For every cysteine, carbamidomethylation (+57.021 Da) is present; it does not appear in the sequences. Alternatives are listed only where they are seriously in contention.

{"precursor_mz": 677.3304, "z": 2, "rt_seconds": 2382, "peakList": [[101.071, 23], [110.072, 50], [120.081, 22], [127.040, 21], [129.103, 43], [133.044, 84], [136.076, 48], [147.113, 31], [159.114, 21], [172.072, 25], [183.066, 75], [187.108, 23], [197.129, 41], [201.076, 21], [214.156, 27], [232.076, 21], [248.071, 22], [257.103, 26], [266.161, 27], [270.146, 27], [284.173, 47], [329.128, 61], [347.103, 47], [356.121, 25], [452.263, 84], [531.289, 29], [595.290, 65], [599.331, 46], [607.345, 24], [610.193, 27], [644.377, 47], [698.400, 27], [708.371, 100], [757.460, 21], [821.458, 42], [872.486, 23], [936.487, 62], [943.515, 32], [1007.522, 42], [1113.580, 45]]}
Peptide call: VSCADILTM(ox)ATR
Probability correct: 99%
PTMs: oxidation on M9; Precursor error: +2.5 ppm; Bonds covered: 6 of 11; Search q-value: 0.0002; Measured neutral mass: 1352.646 Da
Interpreted peaks: immonium C(cam) 133.044; a2 159.114; b2 187.108; b3-18 329.128; internal CAD 347.103; y5-64 531.289; y5 595.290; y6-64 644.377; y6 708.371; y7-64 757.460; y7 821.458; y8-64 872.486; y8 936.487; y9 1007.522

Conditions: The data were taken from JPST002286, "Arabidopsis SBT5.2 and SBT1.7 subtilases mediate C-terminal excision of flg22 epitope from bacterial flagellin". Apoplastic fluid or o-chlorophenol-extracted culture medium proteins (or gel pieces) reduced with TCEP, alkylated, Lys-C/trypsin digested, C18 desalted; flagellin digests extracted without trypsin. Nano-LC C18, Q Exactive DDA, HCD top10. Conditions of this sample: organism: Arabidopsis thaliana; strain: Columbia; material: submerged culture medium; genotype: wild type; medium: B5 liquid medium with 1% sucrose; extract: Lys-C/trypsin digest. The peptides result from digestion with trypsin. Instrument = Q Exactive; fragmentation = HCD.